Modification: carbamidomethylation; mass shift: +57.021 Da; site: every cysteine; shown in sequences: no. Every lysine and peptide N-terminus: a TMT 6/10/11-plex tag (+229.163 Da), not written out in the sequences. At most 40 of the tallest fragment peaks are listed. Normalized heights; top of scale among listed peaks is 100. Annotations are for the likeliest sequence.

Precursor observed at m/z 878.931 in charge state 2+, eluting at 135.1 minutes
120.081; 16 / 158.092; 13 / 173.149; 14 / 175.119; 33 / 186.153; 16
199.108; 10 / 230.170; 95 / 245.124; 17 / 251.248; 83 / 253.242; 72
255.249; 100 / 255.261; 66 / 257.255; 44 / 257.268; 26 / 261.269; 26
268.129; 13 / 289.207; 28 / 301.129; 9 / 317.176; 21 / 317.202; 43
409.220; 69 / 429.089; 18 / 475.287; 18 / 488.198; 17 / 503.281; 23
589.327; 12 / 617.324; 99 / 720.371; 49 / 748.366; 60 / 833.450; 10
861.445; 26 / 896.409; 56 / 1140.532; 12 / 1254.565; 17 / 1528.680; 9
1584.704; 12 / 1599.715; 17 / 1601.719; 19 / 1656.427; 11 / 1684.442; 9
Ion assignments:
* 120.081 = F immonium
* 158.092 = y(1)-NH3
* 175.119 = y(1)
* 199.108 = internal PT
* 230.170 = tag ion
* 245.124 = y(2)-NH3
* 289.207 = a(1)
* 301.129 = internal WN
* 317.202 = b(1)
* 409.220 = y(3)
* 475.287 = a(2)
* 488.198 = internal PTSSD
* 503.281 = b(2)
* 589.327 = a(3)
* 617.324 = b(3)
* 720.371 = a(4)
* 748.366 = b(4)
* 833.450 = a(5)
* 861.445 = b(5)
* 896.409 = y(8)
* 1140.532 = y(10)
Best match: SWNMLPTSSDFSR (99%)
Elemental formula: C74[13C]4H118N19[15N]O24S; Theoretical neutral mass: 1755.8453 Da; Bond coverage: 7 of 12; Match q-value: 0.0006

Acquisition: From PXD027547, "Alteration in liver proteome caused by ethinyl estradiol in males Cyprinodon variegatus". Sample species: Cyprinodon variegatus. Sample details: run type: fraction series; material: liver; sex: male; TMT mix: 5 ethinyl estradiol 100 ng/L pools and 5 solvent control (DMSO) pools; time: 7 days exposure. Protease for the digest: trypsin. Acquired on LTQ Orbitrap Elite.